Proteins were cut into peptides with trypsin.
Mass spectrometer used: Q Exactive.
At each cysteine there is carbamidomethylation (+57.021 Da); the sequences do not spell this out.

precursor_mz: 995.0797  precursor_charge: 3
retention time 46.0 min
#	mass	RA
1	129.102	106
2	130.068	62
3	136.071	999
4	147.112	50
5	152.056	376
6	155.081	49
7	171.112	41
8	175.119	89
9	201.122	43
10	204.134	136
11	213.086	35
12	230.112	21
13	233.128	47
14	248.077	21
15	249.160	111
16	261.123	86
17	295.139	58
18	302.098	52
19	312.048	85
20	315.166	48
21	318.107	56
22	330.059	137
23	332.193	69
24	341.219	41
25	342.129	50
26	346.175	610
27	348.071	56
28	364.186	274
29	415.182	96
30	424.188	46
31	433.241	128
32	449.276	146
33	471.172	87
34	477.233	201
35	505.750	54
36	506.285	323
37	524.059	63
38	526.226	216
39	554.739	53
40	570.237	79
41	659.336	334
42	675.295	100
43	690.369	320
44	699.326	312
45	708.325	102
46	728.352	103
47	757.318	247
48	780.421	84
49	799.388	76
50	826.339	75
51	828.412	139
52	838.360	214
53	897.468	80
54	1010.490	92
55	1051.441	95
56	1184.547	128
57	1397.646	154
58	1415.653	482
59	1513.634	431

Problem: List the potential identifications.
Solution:
  LGEDPYYTENGGGQGYSSGPGAS(+79.97)PETQGK (high)

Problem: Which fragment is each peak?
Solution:
  147.112 y1
  204.134 y2
  332.193 y3
  433.241 y4
  659.336 y6
  826.339 y7
  1051.441 y10
  526.226 y10^2
  554.739 y11^2
  171.112 b2
  415.182 b4
  675.295 b6
  838.360 b7
  129.102 y1-H2O
  315.166 y3-NH3
  728.352 y7-H3PO4
  799.388 y8-H3PO4
  477.233 y10-H3PO4^2
  1010.490 y11-H3PO4
  505.750 y11-H3PO4^2
  1184.547 y13-H3PO4
  302.098 int(GED)
  342.129 int(EDP)
  424.188 int(PYY)

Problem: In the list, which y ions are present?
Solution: y1, y2, y3, y4, y6, y7, y10 and y11.